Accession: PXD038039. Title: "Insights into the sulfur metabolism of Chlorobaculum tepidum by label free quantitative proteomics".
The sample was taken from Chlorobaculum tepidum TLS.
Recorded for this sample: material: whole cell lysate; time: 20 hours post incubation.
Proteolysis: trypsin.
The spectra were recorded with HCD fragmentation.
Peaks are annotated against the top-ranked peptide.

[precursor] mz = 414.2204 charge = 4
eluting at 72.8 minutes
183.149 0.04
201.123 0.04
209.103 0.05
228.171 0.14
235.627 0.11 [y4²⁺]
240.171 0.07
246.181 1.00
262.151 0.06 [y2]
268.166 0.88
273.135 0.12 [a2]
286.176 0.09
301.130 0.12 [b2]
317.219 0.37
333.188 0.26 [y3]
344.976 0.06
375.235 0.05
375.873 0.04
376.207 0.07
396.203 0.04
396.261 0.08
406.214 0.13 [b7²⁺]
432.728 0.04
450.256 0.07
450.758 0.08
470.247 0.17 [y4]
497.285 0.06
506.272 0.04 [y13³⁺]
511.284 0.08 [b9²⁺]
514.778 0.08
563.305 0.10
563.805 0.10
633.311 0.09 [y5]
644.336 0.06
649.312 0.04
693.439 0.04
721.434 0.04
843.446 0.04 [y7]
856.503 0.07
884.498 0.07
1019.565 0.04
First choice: HYVGRPTPLYHASR - 99%
PTMs: none | Chemical formula: C75H112N24O19 | Error: -0.6 ppm | Bonds covered: 7 of 13